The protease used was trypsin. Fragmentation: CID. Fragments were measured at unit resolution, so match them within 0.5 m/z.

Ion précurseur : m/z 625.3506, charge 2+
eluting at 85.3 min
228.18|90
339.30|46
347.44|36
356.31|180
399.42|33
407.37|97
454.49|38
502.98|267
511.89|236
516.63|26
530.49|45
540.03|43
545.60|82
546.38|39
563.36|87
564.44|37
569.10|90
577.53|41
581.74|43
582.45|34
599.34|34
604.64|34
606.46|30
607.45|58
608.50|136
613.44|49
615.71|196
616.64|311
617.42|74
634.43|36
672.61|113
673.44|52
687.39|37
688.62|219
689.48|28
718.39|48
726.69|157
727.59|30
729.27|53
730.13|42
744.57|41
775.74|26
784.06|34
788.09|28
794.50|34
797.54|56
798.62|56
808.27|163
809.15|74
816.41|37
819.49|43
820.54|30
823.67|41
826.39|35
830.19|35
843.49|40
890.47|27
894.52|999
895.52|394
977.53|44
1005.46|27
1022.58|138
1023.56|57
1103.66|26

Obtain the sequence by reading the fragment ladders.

For the precursor at m/z 625.3506 in charge state 2+, the neutral mass is 1248.687 Da.

y series, read from the C-terminus, starting from water plus a proton (19.018):
y ion 407.37: +388.35 = residues not identified by this step
y ion 563.36: +155.99 = a gap that could be R, or G + V
y ion 634.43: +71.07 = A
y ion 797.54: +163.11 = Y
y ion 894.52: +96.98 = P
y ion 1022.58: +128.06 = K/Q
MH+ exceeds the last y ion by 227.11, corresponding to a gap that could be A + R, or K/Q + V, or L/I + N

b ions: N-terminus first, starting mass one proton (1.007):
b2 228.18: +227.17 = a gap that could be A + R, or K/Q + V, or L/I + N
b3 356.31: +128.13 = K/Q
b ion 687.39: +331.08 = residues not identified by this step
b ion 744.57: +57.18 = G
b ion 843.49: +98.92 = V
b ion 1103.66: +260.17 = a gap that could be E + M, or F + L/I, or L/I + M(+15.99), or P + Y
Last b ion to MH+ minus water: 128.02 = K/Q

So far the sequence reads (227.17 Da)(K/Q)PYAGV(260.17 Da)(K/Q), with masses in place of the unread parts.

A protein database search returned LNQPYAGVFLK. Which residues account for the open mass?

LN weighs 227.127, for the gap of 227.17.
FL weighs 260.152, for the gap of 260.17.
Whole peptide: calculated 1248.687 Da, measured 1248.687.

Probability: 99%
Identified fragments: 228.18 (b2), 339.30 (b3-NH3), 356.31 (b3), 407.37 (y3), 511.89 (y9++), 563.36 (y5), 564.44 (y5 13C), 569.10 (y10++), 599.34 (b5-NH3), 616.64 (prec-H2O++), 634.43 (y6), 687.39 (b6), 744.57 (b7), 797.54 (y7), 826.39 (b8-NH3), 843.49 (b8), 894.52 (y8), 895.52 (y8 13C), 1022.58 (y9), 1023.56 (y9 13C), 1103.66 (b10)